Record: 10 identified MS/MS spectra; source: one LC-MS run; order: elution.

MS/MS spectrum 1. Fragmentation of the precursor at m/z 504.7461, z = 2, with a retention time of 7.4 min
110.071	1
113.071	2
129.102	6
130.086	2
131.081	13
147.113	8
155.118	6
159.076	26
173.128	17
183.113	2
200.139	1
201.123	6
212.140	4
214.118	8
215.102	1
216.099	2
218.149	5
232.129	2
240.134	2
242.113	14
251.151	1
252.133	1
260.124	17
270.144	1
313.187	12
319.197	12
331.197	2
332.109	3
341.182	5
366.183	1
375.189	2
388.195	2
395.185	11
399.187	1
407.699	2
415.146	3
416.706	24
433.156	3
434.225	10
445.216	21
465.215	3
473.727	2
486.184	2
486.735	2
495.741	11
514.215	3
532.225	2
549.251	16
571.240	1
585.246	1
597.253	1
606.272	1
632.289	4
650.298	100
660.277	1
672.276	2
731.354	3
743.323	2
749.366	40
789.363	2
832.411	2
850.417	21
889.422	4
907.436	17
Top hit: TGTVTDDTAK, firm
Bonds covered: 9 of 9; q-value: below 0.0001; Protein match: Large ribosomal subunit protein uL1 (rplA, B2UQY5); Position in protein: 143-152
Explained peaks:
y1-H2O: 129.102
y1-NH3: 130.086
a2: 131.081
y1: 147.113
b2: 159.076
y2-H2O: 200.139
y2-NH3: 201.123
y2: 218.149
a3: 232.129
b3-H2O: 242.113
b3: 260.124
y3: 319.197
TDD internal: 332.109
b4-H2O: 341.182
y7-H2O²⁺: 366.183
y7²⁺: 375.189
y8-H2O²⁺: 416.706
TDDT internal: 433.156
y4: 434.225
y9-H2O²⁺: 445.216
prec-H2O²⁺: 495.741
y5-NH3: 532.225
y5: 549.251
y6-H2O: 632.289
y6: 650.298
b7-H2O: 672.276
y7-H2O: 731.354
y7: 749.366
y8-H2O: 832.411
y8: 850.417
y9-H2O: 889.422
y9: 907.436

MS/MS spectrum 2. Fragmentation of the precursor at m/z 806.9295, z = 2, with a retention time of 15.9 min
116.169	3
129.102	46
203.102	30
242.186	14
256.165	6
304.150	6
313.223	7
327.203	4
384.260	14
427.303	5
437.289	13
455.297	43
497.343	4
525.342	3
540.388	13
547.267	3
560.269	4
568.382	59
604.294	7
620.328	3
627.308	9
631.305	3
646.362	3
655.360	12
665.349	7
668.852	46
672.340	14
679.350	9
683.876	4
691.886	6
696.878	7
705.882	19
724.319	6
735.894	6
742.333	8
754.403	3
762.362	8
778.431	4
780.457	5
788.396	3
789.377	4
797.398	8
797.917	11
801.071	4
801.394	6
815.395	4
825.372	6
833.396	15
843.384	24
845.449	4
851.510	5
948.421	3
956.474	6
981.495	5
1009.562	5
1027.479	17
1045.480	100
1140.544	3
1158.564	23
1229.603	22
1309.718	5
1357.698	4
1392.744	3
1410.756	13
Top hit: AALKALPDAGTGKDTPS, firm
Bonds covered: 13 of 16; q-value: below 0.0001; Protein match: Sel1 domain protein repeat-containing protein (Amuc_1404, B2UKV4); Position in protein: 357-373
Explained peaks:
y2: 203.102
LK internal: 242.186
b3: 256.165
y3: 304.150
ALK internal: 313.223
b4: 384.260
a5: 427.303
b5-H2O: 437.289
b5: 455.297
a6: 540.388
y5: 547.267
b6: 568.382
y6: 604.294
b14²⁺: 655.360
y14²⁺: 679.350
b15-H2O²⁺: 696.878
b15²⁺: 705.882
y15²⁺: 735.894
b16²⁺: 754.403
y8: 762.362
b8: 780.457
prec-H2O²⁺: 797.917
y9-H2O: 815.395
y9: 833.396
y10: 948.421
b11: 1009.562
y11-H2O: 1027.479
y11: 1045.480
y12-H2O: 1140.544
y12: 1158.564
y13: 1229.603
b14: 1309.718
y14: 1357.698
b15-H2O: 1392.744
b15: 1410.756

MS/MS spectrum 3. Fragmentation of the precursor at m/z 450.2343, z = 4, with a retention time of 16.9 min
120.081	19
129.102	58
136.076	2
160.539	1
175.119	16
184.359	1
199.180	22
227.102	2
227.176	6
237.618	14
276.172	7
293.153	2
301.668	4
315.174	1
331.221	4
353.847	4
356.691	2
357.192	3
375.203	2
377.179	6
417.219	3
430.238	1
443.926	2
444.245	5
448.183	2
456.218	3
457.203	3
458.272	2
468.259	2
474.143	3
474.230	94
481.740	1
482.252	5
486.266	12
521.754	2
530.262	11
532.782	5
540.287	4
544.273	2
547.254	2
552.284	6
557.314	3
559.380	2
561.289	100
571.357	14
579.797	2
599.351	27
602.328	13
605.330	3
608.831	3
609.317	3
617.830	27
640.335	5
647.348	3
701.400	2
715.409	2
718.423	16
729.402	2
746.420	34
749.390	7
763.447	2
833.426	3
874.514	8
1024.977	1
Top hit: VKDEPAVPEWSKEQR, good
Bonds covered: 6 of 14; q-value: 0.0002; Protein match: DNA polymerase III subunit alpha (Amuc_0374, B2UNA1); Position in protein: 950-964
Explained peaks:
y1: 175.119
y5-H2O²⁺: 315.174
y8³⁺: 353.847
y6²⁺: 417.219
y7²⁺: 481.740
y8-NH3²⁺: 521.754
y8²⁺: 530.262
y9²⁺: 579.797
b6: 640.335
y5: 647.348
y6: 833.426

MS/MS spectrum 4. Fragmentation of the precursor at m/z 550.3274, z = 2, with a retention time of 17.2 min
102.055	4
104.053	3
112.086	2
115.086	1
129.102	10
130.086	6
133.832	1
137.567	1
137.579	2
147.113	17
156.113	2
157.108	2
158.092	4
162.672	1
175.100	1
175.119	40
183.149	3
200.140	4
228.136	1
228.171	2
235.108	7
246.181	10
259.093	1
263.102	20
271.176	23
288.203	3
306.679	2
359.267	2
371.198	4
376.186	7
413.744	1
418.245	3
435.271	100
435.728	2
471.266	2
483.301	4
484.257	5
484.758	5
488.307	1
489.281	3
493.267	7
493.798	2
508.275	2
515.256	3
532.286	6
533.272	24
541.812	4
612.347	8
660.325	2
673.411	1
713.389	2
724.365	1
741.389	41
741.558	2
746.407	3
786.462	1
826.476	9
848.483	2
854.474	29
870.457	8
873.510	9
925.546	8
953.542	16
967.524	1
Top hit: RGVAVEEIVK, firm
Bonds covered: 5 of 9; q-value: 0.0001; Protein match: Carbamoyl phosphate synthase large chain (carB, B2UPH5); Position in protein: 441-450
Explained peaks:
imm. E: 102.055
imm. R-NH3: 112.086
y1-H2O: 129.102
y1-NH3: 130.086
y1: 147.113
GVA internal: 228.136
y2-H2O: 228.171
y2: 246.181
b6²⁺: 306.679
y3: 359.267
b7²⁺: 371.198
b5: 483.301
y4: 488.307
prec-NH3²⁺: 541.812
b6: 612.347
b7-NH3: 724.365
b7: 741.389
a8: 826.476
b8: 854.474
y9-H2O: 925.546
b9: 953.542

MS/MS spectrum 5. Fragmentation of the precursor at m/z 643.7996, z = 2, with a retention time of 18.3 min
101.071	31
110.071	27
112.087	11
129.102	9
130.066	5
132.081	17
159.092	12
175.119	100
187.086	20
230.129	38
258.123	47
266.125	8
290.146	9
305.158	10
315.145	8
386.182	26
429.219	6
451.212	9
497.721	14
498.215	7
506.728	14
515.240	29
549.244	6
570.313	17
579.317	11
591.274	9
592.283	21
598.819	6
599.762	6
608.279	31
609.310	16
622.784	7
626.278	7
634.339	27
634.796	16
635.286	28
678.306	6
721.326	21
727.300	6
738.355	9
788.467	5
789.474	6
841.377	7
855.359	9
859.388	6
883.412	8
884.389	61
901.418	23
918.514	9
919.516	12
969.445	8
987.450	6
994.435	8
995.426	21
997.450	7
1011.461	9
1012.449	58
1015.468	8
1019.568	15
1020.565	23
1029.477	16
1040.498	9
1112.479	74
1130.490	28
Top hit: AWQYEYRDR, firm
Bonds covered: 7 of 8; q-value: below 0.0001; Protein match: Large ribosomal subunit protein bL20 (rplT, B2ULJ1); Position in protein: 42-50
Explained peaks:
imm. Q: 101.071
imm. R-NH3: 112.087
imm. W: 159.092
y1: 175.119
a2: 230.129
b2: 258.123
y2: 290.146
y4²⁺: 305.158
WQ internal: 315.145
b3: 386.182
y3-NH3: 429.219
y6²⁺: 451.212
y7-NH3²⁺: 506.728
y7²⁺: 515.240
b4: 549.244
y4-NH3: 592.283
y8-NH3²⁺: 599.762
y8²⁺: 608.279
y4: 609.310
prec-H2O²⁺: 634.796
prec-NH3²⁺: 635.286
y5-NH3: 721.326
y5: 738.355
y6-H2O: 883.412
y6-NH3: 884.389
y6: 901.418
b7: 997.450
y7-H2O: 1011.461
y7-NH3: 1012.449
y7: 1029.477
b8: 1112.479

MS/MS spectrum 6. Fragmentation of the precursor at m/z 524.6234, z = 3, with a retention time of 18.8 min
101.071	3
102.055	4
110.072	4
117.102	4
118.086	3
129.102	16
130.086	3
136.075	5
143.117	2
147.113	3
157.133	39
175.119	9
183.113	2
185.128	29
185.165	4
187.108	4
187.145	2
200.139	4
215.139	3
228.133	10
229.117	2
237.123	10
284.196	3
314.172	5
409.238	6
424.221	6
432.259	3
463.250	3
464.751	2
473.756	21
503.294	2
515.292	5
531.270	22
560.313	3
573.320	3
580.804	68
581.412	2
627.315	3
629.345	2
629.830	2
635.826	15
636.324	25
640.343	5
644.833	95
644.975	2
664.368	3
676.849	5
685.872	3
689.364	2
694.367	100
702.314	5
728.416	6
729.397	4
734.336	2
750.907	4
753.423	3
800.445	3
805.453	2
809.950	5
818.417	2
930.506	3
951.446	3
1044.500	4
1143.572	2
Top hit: ALVQVDEASRSQLR, firm
Bonds covered: 9 of 13; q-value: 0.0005; Protein match: Small ribosomal subunit protein uS9 (rpsI, B2URH5); Position in protein: 87-100
Explained peaks:
imm. Q: 101.071
imm. E: 102.055
a2: 157.133
y1: 175.119
b2: 185.128
VQ-CO internal: 200.139
VQ internal: 228.133
b3: 284.196
y7²⁺: 409.238
y12³⁺: 463.250
y8-H2O²⁺: 464.751
y8²⁺: 473.756
y4: 503.294
y9²⁺: 531.270
y10²⁺: 580.804
y11-H2O²⁺: 635.826
y11-NH3²⁺: 636.324
y11²⁺: 644.833
y12²⁺: 694.367
y6-H2O: 728.416
y6-NH3: 729.397
y13²⁺: 750.907
y9-NH3: 1044.500
y10-NH3: 1143.572

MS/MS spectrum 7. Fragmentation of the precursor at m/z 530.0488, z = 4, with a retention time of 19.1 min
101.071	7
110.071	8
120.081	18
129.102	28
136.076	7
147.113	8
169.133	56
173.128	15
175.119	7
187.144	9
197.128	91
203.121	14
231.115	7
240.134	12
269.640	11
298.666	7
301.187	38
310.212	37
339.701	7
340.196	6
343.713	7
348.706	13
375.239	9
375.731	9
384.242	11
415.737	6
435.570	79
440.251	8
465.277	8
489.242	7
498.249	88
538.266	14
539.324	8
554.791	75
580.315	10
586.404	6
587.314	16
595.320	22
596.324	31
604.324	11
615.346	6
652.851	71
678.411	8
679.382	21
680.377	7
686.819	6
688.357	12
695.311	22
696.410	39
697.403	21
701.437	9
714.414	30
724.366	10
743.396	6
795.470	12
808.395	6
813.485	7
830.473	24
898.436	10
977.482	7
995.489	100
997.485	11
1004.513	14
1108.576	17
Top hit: QKTVVGTVPVLPSSHGTQPGK, firm
Bonds covered: 10 of 20; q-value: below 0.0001; Protein match: DUF4398 domain-containing protein (Amuc_1904, B2UNK2); Position in protein: 127-147
Explained peaks:
a1: 101.071
imm. H: 110.071
b2-H2O²⁺: 120.081
y1-H2O: 129.102
y1: 147.113
VP-CO internal: 169.133
VP internal: 197.128
b2-NH3: 240.134
y3: 301.187
PVL internal: 310.212
b3-H2O: 340.196
b7-H2O²⁺: 348.706
y13³⁺: 435.570
b4-NH3: 440.251
y10-H2O²⁺: 489.242
y10²⁺: 498.249
b5-NH3: 539.324
y11²⁺: 554.791
y6: 587.314
y12-H2O²⁺: 595.320
y12²⁺: 604.324
y13²⁺: 652.851
b7-H2O: 696.410
b14²⁺: 697.403
b7: 714.414
y7: 724.366
b8-H2O: 795.470
b8: 813.485
y9: 898.436
y10-H2O: 977.482
y10: 995.489
y11: 1108.576

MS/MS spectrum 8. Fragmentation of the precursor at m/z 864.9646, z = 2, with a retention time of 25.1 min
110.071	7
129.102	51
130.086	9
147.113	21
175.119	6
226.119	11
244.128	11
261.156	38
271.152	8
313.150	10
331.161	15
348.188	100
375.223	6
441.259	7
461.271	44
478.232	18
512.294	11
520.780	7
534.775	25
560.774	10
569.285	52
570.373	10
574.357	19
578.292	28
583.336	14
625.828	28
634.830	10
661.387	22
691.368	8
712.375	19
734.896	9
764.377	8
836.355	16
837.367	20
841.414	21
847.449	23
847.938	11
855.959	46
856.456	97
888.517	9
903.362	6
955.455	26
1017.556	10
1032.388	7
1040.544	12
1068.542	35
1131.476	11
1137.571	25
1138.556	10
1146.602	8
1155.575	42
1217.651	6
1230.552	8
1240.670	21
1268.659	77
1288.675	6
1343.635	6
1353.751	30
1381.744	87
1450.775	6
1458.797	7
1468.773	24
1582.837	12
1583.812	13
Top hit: NRGLAAEENLSLISNK, firm
Bonds covered: 13 of 15; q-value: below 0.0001; Protein match: Uncharacterized protein (Amuc_1230, B2URH0); Position in protein: 62-77
Explained peaks:
y1-H2O: 129.102
y1-NH3: 130.086
y1: 147.113
y2-NH3: 244.128
y2: 261.156
b2: 271.152
y3-NH3: 331.161
y3: 348.188
b4: 441.259
y4: 461.271
b9²⁺: 478.232
b5: 512.294
b10²⁺: 534.775
b11-H2O²⁺: 569.285
y5: 574.357
b11²⁺: 578.292
b6: 583.336
b12-H2O²⁺: 625.828
b12²⁺: 634.830
y6: 661.387
b13²⁺: 691.368
b7: 712.375
b14²⁺: 734.896
b8: 841.414
prec-H2O²⁺: 855.959
prec-NH3²⁺: 856.456
y8: 888.517
b9: 955.455
y9: 1017.556
a10: 1040.544
b10: 1068.542
b11-H2O: 1137.571
b11-NH3: 1138.556
y10: 1146.602
b11: 1155.575
y11: 1217.651
a12: 1240.670
b12: 1268.659
y12: 1288.675
a13: 1353.751
b13: 1381.744
b14-H2O: 1450.775
b14: 1468.773

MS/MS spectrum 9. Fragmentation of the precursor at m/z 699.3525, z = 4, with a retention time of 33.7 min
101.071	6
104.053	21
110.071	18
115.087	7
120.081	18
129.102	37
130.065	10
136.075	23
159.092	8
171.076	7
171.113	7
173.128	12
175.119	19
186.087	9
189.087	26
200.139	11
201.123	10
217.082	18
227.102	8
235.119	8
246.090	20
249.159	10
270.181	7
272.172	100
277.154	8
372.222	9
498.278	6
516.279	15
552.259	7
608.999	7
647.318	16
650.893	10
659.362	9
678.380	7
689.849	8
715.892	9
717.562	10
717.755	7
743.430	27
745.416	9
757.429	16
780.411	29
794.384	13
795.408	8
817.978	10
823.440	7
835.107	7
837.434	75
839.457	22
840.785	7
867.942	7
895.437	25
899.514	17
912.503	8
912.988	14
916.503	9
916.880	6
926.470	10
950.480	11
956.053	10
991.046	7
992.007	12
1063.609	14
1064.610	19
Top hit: GFSRQETERLLLENPETFMGQSPK, good
Bonds covered: 7 of 23; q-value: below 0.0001; Protein match: TatD-related deoxyribonuclease (Amuc_0988, B2UQT2); Position in protein: 241-264
Explained peaks:
imm. Q: 101.071
imm. M: 104.053
imm. F: 120.081
y1-H2O: 129.102
y5: 516.279
y10-H2O²⁺: 552.259
y6: 647.318
b12²⁺: 715.892
b13²⁺: 780.411
y7: 794.384
b14²⁺: 837.434
y8: 895.437
b16²⁺: 950.480
b17-H2O²⁺: 992.007

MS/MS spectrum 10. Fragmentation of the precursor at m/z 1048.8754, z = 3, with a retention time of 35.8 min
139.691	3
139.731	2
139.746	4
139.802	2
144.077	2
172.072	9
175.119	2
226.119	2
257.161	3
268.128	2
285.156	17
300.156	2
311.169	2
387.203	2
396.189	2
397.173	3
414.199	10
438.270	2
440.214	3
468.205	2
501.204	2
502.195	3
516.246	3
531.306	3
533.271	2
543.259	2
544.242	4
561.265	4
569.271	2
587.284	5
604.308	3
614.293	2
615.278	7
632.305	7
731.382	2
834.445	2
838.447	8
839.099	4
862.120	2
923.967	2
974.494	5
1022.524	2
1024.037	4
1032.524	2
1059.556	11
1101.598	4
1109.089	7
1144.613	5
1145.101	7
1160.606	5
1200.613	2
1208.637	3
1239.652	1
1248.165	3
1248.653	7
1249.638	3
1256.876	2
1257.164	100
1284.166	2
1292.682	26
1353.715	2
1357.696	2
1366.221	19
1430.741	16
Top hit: NGLEFAPQAVAVTGTGSRLDKTAEAEGWLR, firm
Bonds covered: 17 of 29; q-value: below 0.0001; Protein match: Glucose-6-phosphate isomerase (pgi, B2UNS2); Position in protein: 191-220
Explained peaks:
a2: 144.077
b2: 172.072
y1: 175.119
PQ internal: 226.119
a3: 257.161
b3-NH3: 268.128
b3: 285.156
GLE internal: 300.156
b4-H2O: 396.189
b4-NH3: 397.173
b4: 414.199
y4: 531.306
a5: 533.271
b5-H2O: 543.259
b5-NH3: 544.242
b5: 561.265
a6: 604.308
b6-H2O: 614.293
b6-NH3: 615.278
b6: 632.305
y6: 731.382
y17²⁺: 923.967
y18²⁺: 974.494
y19²⁺: 1024.037
y9: 1032.524
y20²⁺: 1059.556
y21²⁺: 1109.089
y22²⁺: 1144.613
y10: 1160.606
y23²⁺: 1208.637
y24-H2O²⁺: 1248.165
y24-NH3²⁺: 1248.653
y24²⁺: 1257.164
y25-NH3²⁺: 1284.166
y25²⁺: 1292.682
y26-NH3²⁺: 1357.696
y26²⁺: 1366.221
y27²⁺: 1430.741

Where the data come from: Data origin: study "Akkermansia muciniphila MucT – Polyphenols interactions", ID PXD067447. The sample is from Akkermansia muciniphila ATCC BAA-835. Sample conditions: strain: MucT (ATCC BAA-835); material: cells; medium: basal medium; treatment: vehicle control; time: 12 h. The proteins underwent trypsin digestion. Setup: Orbitrap Exploris 480, HCD.